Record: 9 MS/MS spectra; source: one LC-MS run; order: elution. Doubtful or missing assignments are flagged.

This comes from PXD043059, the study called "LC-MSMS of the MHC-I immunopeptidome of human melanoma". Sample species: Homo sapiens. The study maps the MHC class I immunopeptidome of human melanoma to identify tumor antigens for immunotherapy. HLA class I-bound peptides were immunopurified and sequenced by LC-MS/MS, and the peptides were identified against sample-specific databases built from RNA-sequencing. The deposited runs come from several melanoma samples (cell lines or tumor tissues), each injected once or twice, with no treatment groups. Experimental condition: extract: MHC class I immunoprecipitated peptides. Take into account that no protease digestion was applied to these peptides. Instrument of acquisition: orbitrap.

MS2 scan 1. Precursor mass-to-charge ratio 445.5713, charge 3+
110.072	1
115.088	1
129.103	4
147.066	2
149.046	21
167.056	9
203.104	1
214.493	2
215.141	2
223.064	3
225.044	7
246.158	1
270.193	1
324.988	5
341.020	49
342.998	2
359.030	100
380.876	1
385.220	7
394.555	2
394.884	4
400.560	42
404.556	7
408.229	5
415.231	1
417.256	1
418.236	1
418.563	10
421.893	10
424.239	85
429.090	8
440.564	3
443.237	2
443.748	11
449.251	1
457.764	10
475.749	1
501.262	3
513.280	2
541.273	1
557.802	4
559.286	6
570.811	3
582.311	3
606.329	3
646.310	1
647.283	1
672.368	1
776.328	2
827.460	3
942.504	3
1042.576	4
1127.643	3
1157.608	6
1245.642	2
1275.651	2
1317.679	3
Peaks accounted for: 424.239 parent-CH4SO^3+; 443.748 y8-CH4SO^2+; 385.220 b3; 559.286 b5; 942.504 b8; 443.237 y4-CH4SO; 1245.642 b10; 541.273 b5-H2O; 475.749 y8^2+; 672.368 b6; 646.310 y5-NH3; 270.193 b2; 246.158 y2
Sequence: RLDSSIRNM[Oxidation]RA, probability 90%
Theoretical neutral mass: 1333.6885 Da | Intensity explained: 26% | Neutral mass: 1333.692 Da | Residues the ladder does not order: R1-L2, R7-N8

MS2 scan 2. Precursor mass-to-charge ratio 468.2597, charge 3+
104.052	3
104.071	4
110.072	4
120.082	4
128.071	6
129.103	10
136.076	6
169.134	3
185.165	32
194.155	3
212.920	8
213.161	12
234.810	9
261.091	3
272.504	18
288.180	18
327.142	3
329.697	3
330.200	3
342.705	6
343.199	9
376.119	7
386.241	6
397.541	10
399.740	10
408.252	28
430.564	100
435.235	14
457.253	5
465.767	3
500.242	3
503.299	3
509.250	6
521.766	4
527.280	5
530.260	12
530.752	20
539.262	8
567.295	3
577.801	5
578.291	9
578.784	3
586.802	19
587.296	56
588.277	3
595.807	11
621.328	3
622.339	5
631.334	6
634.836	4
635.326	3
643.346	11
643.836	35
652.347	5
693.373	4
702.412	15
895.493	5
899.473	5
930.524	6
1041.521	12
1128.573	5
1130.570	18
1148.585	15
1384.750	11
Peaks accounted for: 587.296 y9-NH3^2+; 643.836 y10-NH3^2+; 185.165 a2; 408.252 y6^2+; 586.802 y9-H2O^2+; 435.235 y10^3+; 213.161 b2; 643.346 y10-H2O^2+; 595.807 y9^2+; 397.541 y9^3+; 399.740 y6-NH3^2+; 376.119 int MED; 930.524 y7; 652.347 y10^2+; 457.253 y7-NH3^2+; 521.766 y8-NH3^2+; 588.277 b5; 503.299 y4; 465.767 y7^2+; 330.200 y5^2+; 104.052 immonium M
Sequence: VLMEDRRTNRL, probability 99%
Theoretical neutral mass: 1401.7511 Da | Intensity explained: 41% | Neutral mass: 1401.757 Da | Residues the ladder does not order: M3-E4, T8-L11

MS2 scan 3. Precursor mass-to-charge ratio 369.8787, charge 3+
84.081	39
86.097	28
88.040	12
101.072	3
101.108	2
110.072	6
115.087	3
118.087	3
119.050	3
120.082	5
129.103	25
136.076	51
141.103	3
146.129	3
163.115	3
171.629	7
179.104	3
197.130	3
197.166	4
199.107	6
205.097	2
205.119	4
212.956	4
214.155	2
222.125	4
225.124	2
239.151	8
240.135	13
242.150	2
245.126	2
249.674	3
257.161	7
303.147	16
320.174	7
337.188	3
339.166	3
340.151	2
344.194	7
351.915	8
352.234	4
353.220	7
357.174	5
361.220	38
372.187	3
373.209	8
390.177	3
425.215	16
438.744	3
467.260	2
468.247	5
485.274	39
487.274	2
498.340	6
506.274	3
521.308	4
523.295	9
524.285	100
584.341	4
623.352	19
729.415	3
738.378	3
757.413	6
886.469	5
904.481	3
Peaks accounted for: 524.285 y4; 136.076 immonium Y; 485.274 b4; 84.081 immonium K-NH3; 361.220 y3; 86.097 immonium L/I; 623.352 y5; 240.135 b2-NH3; 88.040 immonium D; 239.151 b2-H2O; 320.174 int YR; 344.194 y3-NH3; 257.161 b2; 353.220 b3-NH3; 468.247 b4-NH3; 584.341 b5; 352.234 b3-H2O; 205.119 y2; 506.274 y4-H2O; 118.087 y1; 738.378 y6; 101.072 immonium Q; 101.108 a1; 242.150 int QI; 214.155 int QI-CO; 467.260 b4-H2O
Sequence: KQIDVYRSV, probability 99%
Theoretical neutral mass: 1106.6084 Da | Intensity explained: 67% | Neutral mass: 1106.614 Da | Residues the ladder does not order: K1-Q2

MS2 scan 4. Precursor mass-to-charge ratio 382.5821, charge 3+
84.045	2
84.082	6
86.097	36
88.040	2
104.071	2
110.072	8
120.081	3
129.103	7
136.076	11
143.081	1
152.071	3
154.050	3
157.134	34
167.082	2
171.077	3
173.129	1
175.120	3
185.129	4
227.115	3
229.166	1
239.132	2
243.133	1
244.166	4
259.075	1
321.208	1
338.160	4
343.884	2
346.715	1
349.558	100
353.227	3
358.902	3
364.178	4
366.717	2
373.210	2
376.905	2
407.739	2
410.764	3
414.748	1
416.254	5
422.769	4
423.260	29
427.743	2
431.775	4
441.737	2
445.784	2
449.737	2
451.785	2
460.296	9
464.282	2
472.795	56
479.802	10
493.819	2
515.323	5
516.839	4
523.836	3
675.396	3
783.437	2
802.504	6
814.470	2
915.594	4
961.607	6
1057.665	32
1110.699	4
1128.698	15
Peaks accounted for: 472.795 y7-NH3^2+; 86.097 immonium L/I; 157.134 a2; 1057.665 y8-NH3; 136.076 immonium Y; 961.607 y7; 416.254 y6-NH3^2+; 185.129 b2; 675.396 y5-NH3; 358.902 y8^3+; 376.905 parent-NH3^3+; 346.715 y5^2+; 321.208 y7^3+
Sequence: AILRYVRRV, probability 65%
Neutral mass: 1144.724 Da

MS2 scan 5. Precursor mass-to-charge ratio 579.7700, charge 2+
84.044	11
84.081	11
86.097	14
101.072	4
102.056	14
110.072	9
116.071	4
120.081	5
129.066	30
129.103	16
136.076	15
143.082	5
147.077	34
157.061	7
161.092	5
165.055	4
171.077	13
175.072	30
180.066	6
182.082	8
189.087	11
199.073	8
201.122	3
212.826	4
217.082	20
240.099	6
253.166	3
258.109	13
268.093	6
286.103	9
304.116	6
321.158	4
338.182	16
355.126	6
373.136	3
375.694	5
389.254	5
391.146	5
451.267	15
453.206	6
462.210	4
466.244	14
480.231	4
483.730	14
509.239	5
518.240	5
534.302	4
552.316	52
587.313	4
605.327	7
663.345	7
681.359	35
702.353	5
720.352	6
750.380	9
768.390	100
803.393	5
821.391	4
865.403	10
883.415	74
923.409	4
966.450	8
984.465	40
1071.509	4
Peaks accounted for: 768.390 y6; 883.415 y7; 552.316 y4; 984.465 y8; 681.359 y5; 147.077 a2; 175.072 b2; 217.082 int TD; 338.182 y2; 451.267 y3; 136.076 immonium Y; 483.730 y8-H2O^2+; 102.056 immonium E; 86.097 immonium L/I; 171.077 int ST-H2O; 258.109 b3-H2O; 189.087 int ST; 84.044 immonium E-H2O; 865.403 y7-H2O; 750.380 y6-H2O; 286.103 int STD-H2O; 199.073 int TD-H2O; 966.450 y8-H2O; 182.082 y1; 157.061 b2-H2O; 663.345 y5-H2O; 304.116 int STD; 375.694 y6-H2O^2+; 161.092 int ST-CO; 391.146 b4; 321.158 y2-NH3; 1071.509 y9; 534.302 y4-H2O; 480.231 b9-H2O^2+; 373.136 b4-H2O
Sequence: SSTDSETLRY, probability 99%
Theoretical neutral mass: 1157.5200 Da | Intensity explained: 76% | Neutral mass: 1157.525 Da | Residues the ladder does not order: none

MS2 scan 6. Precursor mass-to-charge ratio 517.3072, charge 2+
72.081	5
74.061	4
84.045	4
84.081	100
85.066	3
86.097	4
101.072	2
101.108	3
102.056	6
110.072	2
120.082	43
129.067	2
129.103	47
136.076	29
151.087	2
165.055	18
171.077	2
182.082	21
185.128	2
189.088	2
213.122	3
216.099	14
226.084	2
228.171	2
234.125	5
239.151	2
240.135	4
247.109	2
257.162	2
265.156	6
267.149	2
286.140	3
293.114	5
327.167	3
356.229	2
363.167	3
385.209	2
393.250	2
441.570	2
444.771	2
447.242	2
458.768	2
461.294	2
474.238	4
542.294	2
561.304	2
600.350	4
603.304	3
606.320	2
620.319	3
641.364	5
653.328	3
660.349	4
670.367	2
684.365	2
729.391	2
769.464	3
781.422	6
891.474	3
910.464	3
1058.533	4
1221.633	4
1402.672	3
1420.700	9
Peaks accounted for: 84.081 immonium K-NH3; 120.082 immonium F; 265.156 y2; 102.056 immonium E; 641.364 b6; 72.081 immonium V; 84.045 immonium E-H2O; 240.135 b2-NH3; 769.464 b7; 101.108 a1; 542.294 b5; 393.250 y3; 458.768 b8^2+; 101.072 immonium Q; 239.151 b2-H2O; 257.162 b2; 356.229 b3
Sequence: KQVGEVKFV, probability 99%
Theoretical neutral mass: 1032.5968 Da | Intensity explained: 43% | Neutral mass: 1032.600 Da | Residues the ladder does not order: K1-Q2, G4-E5

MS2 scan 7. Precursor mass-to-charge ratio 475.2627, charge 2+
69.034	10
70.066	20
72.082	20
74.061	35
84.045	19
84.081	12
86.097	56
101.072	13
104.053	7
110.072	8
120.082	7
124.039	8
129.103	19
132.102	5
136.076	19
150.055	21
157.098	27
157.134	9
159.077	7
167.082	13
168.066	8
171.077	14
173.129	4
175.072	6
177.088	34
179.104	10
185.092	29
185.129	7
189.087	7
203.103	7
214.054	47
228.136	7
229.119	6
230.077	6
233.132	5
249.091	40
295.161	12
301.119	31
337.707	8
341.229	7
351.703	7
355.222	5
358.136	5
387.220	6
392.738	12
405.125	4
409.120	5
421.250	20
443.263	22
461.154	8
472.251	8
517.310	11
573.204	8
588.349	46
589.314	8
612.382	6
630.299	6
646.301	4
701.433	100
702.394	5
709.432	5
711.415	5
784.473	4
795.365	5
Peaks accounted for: 701.433 y7; 86.097 immonium L/I; 588.349 y6; 249.091 b2; 74.061 a1; 177.088 y2; 185.092 b2-CH4SO; 443.263 parent-CH4SO^2+; 295.161 b5^2+; 517.310 y5; 589.314 b5; 159.077 y2-H2O; 104.053 immonium M; 351.703 b6^2+; 341.229 int LAR; 387.220 b7^2+; 702.394 b6; 784.473 y8-CH4SO
Sequence: TM[Oxidation]LARLASA, probability 99%
Theoretical neutral mass: 948.5063 Da | Intensity explained: 46% | Neutral mass: 948.511 Da | Residues the ladder does not order: T1-M2, S8-A9

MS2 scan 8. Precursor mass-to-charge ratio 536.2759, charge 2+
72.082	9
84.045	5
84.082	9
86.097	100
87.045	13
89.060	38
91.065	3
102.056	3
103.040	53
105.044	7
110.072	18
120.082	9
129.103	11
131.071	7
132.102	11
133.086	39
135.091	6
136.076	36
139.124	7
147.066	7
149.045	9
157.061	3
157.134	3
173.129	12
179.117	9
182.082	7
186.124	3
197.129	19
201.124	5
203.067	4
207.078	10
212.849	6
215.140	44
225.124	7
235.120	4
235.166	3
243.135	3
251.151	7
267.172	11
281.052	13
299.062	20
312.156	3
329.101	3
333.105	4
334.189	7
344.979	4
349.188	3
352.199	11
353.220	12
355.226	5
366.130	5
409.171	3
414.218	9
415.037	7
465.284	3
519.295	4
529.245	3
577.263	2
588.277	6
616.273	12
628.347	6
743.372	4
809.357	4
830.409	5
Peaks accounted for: 86.097 immonium L/I; 136.076 immonium Y; 132.102 y1; 84.082 immonium K-NH3; 72.082 immonium V; 809.357 b7-H2O; 577.263 b5
Sequence: KM[Oxidation]SDVYSIL, probability 75%
Neutral mass: 1070.537 Da

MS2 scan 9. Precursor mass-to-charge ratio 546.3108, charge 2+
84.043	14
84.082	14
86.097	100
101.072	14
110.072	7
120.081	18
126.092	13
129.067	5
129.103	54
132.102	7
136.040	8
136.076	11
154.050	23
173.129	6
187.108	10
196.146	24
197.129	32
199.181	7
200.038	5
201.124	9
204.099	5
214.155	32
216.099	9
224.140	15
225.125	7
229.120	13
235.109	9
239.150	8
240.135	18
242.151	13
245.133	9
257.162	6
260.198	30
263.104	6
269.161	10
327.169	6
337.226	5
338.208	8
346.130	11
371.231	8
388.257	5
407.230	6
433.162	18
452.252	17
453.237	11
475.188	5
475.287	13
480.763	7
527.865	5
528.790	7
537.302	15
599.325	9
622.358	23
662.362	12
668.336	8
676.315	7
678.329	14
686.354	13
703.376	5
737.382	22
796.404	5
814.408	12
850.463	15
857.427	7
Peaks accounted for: 86.097 immonium L/I; 214.155 a2; 260.198 y2; 622.358 y5; 737.382 y6; 120.081 immonium F; 452.252 b4-H2O; 224.140 b2-H2O; 537.302 parent-H2O^2+; 850.463 y7; 84.082 immonium K-NH3; 84.043 immonium Q-NH3; 101.072 a1; 229.120 int LD; 242.151 b2; 475.287 y4; 686.354 b6-H2O; 814.408 b7-H2O; 453.237 b4-NH3; 235.109 int FS; 599.325 b5-H2O; 216.099 int SQ; 201.124 int LD-CO; 338.208 b3-NH3; 371.231 y3-NH3; 132.102 y1; 480.763 b8^2+; 225.125 b2-NH3; 257.162 int QK; 263.104 int DF; 337.226 b3-H2O; 388.257 y3
Sequence: QLLDFSQKL, probability 99%
Theoretical neutral mass: 1090.6023 Da | Intensity explained: 57% | Neutral mass: 1090.607 Da | Residues the ladder does not order: Q1-L2